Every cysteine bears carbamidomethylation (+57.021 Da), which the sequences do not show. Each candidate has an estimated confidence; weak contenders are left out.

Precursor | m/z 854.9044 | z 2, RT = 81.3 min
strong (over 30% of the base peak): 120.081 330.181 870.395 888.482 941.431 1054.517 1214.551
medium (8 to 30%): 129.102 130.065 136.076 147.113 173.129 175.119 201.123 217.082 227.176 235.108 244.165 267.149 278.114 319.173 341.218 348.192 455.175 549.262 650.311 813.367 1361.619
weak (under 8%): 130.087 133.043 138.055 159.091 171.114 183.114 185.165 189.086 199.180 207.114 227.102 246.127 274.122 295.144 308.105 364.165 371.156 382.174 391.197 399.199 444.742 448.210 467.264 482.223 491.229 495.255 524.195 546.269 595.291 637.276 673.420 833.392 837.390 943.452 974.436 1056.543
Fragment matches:
immonium F: 120.081
immonium C(cam): 133.043
immonium Y: 136.076
a2: 173.129
y1: 175.119
b2-H2O: 183.114
internal ES-CO: 189.086
b2: 201.123
internal SF-CO: 207.114
internal ES: 217.082
internal SF: 235.108
internal CL-CO: 246.127
internal FF-CO: 267.149
internal CL: 274.122
internal FF: 295.144
internal FC: 308.105
y3: 319.173
b3-H2O: 330.181
b3: 348.192
internal SFF-H2O: 364.165
internal SFF: 382.174
y4: 448.210
internal FFC: 455.175
a4: 467.264
b4: 495.255
y5: 549.262
b5-H2O: 637.276
y6: 650.311
y7: 813.367
y8: 870.395
y9: 941.431
y10: 1054.517
y11: 1214.551
y12: 1361.619
Rank 1: LSFFCLAGYTTESGR, probability 0.99
Mods: only the fixed ones
Chemical formula: C76H113N19O24S
Theoretical neutral mass: 1707.7927 Da
Share of listed intensity explained: 76%
Bond coverage: 12 of 14
Species: Homo sapiens
Measured neutral mass: 1707.794 Da

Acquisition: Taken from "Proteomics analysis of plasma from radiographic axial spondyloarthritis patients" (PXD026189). Source organism: Homo sapiens. Recorded for this sample: material: depleted plasma; treatment: adalimumab; clinical group: axial spondyloarthritis, non-responder. Enzyme: trypsin. Mass spectrometer: Q Exactive HF.